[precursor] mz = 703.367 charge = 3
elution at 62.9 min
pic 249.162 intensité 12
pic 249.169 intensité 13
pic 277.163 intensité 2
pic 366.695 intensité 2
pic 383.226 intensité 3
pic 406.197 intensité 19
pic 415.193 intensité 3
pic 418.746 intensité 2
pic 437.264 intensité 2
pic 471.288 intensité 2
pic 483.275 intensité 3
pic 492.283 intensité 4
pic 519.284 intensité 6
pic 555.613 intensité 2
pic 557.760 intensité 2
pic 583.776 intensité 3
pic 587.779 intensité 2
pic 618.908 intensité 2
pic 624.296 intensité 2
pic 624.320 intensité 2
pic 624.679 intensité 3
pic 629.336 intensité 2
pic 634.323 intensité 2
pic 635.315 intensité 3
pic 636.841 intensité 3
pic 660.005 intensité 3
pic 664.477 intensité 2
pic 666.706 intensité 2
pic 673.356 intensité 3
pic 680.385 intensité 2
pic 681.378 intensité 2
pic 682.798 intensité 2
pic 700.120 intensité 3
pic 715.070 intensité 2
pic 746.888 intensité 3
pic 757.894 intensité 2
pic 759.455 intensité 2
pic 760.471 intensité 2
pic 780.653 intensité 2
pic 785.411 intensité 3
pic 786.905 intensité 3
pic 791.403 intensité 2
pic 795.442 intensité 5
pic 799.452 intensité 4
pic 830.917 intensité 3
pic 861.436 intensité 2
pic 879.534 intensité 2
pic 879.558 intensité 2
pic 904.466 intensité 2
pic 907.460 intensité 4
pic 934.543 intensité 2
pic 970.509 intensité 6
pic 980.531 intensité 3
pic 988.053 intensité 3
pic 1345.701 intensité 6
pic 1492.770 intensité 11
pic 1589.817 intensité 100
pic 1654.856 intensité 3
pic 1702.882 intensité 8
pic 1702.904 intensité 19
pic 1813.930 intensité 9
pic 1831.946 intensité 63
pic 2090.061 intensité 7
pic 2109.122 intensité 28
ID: YIELPFGSEEALKEAVANK - 90%
PTMs: none | Calculated monoisotopic mass: 2107.0837 Da | Intensity explained: 60% | Backbone bonds with an ion: 6 of 18 | Species: Bos taurus | Observed mass: 2107.079 Da | Residues the ladder does not order: Y1-I2, G7-S8, E9-K19
Fragment matches:
pic 249.162 intensité 12 <a2>
pic 249.169 intensité 13 <unassigned>
pic 277.163 intensité 2 <unassigned>
pic 366.695 intensité 2 <unassigned>
pic 383.226 intensité 3 <unassigned>
pic 406.197 intensité 19 <b3>
pic 415.193 intensité 3 <unassigned>
pic 418.746 intensité 2 <unassigned>
pic 437.264 intensité 2 <unassigned>
pic 471.288 intensité 2 <unassigned>
pic 483.275 intensité 3 <unassigned>
pic 492.283 intensité 4 <unassigned>
pic 519.284 intensité 6 <b4>
pic 555.613 intensité 2 <unassigned>
pic 557.760 intensité 2 <unassigned>
pic 583.776 intensité 3 <unassigned>
pic 587.779 intensité 2 <unassigned>
pic 618.908 intensité 2 <unassigned>
pic 624.296 intensité 2 <unassigned>
pic 624.320 intensité 2 <unassigned>
pic 624.679 intensité 3 <unassigned>
pic 629.336 intensité 2 <unassigned>
pic 634.323 intensité 2 <unassigned>
pic 635.315 intensité 3 <unassigned>
pic 636.841 intensité 3 <unassigned>
pic 660.005 intensité 3 <unassigned>
pic 664.477 intensité 2 <unassigned>
pic 666.706 intensité 2 <unassigned>
pic 673.356 intensité 3 <y13^2>
pic 680.385 intensité 2 <unassigned>
pic 681.378 intensité 2 <unassigned>
pic 682.798 intensité 2 <unassigned>
pic 700.120 intensité 3 <unassigned>
pic 715.070 intensité 2 <unassigned>
pic 746.888 intensité 3 <y14^2>
pic 757.894 intensité 2 <unassigned>
pic 759.455 intensité 2 <unassigned>
pic 760.471 intensité 2 <unassigned>
pic 780.653 intensité 2 <unassigned>
pic 785.411 intensité 3 <unassigned>
pic 786.905 intensité 3 <y15-NH3^2>
pic 791.403 intensité 2 <unassigned>
pic 795.442 intensité 5 <unassigned>
pic 799.452 intensité 4 <unassigned>
pic 830.917 intensité 3 <b15-NH3^2>
pic 861.436 intensité 2 <unassigned>
pic 879.534 intensité 2 <unassigned>
pic 879.558 intensité 2 <unassigned>
pic 904.466 intensité 2 <unassigned>
pic 907.460 intensité 4 <b8>
pic 934.543 intensité 2 <unassigned>
pic 970.509 intensité 6 <unassigned>
pic 980.531 intensité 3 <unassigned>
pic 988.053 intensité 3 <unassigned>
pic 1345.701 intensité 6 <y13>
pic 1492.770 intensité 11 <y14>
pic 1589.817 intensité 100 <y15>
pic 1654.856 intensité 3 <unassigned>
pic 1702.882 intensité 8 <unassigned>
pic 1702.904 intensité 19 <y16>
pic 1813.930 intensité 9 <y17-H2O>
pic 1831.946 intensité 63 <y17>
pic 2090.061 intensité 7 <unassigned>
pic 2109.122 intensité 28 <unassigned>

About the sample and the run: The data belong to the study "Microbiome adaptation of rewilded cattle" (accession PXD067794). The sample material stems from Bos taurus. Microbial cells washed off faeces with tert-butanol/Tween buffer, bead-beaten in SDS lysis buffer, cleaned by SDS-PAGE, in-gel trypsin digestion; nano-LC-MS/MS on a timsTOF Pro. Sample details: material: feces; setting: rewilded free-ranging herd, forest and coastal foraging; extract: microbial cell protein, in-gel tryptic digest. Peptides were produced with trypsin as the protease. Instrument of acquisition: timsTOF Pro.